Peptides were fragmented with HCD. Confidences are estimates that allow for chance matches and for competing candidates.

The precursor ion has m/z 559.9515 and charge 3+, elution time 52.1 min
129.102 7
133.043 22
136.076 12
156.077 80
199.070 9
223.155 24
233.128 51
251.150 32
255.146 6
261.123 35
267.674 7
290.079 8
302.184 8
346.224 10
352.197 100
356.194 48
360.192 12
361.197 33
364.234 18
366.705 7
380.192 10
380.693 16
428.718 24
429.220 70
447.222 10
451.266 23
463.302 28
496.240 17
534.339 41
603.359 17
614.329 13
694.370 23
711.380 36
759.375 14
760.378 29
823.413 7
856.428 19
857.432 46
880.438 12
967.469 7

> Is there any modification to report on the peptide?
The answer is yes: carbamidomethylation on C6.

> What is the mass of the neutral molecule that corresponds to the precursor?
With 1.00728 as the proton mass, (m/z − 1.00728) × 3 = 1676.833 Da.

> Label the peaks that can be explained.
133.043 immonium C(cam)
136.076 immonium Y
156.077 y1
223.155 a2
233.128 internal PY-CO
251.150 b2
255.146 y2
261.123 internal PY
267.674 b5 2+
290.079 internal C(cam)E
346.224 b3-H2O
352.197 y3
356.194 y6 2+
360.192 internal PYV
364.234 b3
447.222 internal SPYV
451.266 y4
463.302 b4
534.339 b5
614.329 y5
694.370 b6
711.380 y6
823.413 b7
880.438 b8
967.469 b9

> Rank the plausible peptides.
HIIVAC(cam)EGSPYVPVH
Reliability: 99%
Other contenders: none in contention

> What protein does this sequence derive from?
Ribonuclease pancreatic (RNASE1, P07998), residues 133 to 147.